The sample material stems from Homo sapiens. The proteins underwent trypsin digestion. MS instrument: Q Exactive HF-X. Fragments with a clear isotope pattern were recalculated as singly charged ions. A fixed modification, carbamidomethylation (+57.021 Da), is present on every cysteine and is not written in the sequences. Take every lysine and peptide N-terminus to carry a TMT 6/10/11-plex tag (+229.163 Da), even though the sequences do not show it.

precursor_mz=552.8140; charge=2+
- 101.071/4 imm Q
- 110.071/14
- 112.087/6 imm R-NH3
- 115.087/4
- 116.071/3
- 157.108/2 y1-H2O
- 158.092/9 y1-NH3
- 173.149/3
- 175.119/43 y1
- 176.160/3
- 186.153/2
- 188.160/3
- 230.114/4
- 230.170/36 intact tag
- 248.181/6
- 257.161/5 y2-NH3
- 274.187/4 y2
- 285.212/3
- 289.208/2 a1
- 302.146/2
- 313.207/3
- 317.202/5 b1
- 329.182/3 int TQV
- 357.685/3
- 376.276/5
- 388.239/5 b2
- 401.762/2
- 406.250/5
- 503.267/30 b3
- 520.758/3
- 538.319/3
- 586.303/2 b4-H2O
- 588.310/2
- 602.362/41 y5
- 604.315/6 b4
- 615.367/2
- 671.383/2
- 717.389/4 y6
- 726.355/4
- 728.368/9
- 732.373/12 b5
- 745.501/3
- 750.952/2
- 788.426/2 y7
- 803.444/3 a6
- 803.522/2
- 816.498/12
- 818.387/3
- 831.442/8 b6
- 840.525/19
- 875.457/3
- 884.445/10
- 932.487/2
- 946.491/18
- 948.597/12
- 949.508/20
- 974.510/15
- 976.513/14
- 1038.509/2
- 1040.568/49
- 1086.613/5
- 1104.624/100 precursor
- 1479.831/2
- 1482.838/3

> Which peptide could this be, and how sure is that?
SAN(+0.98)TQVVR
Assignment confidence: high
Other candidates: nothing close

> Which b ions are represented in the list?
b1, b2, b3, b4, b5 and b6.

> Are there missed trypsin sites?
Missed cleavages: none.

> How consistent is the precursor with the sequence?
The computed m/z is 552.8142; the error is therefore -0.3 ppm.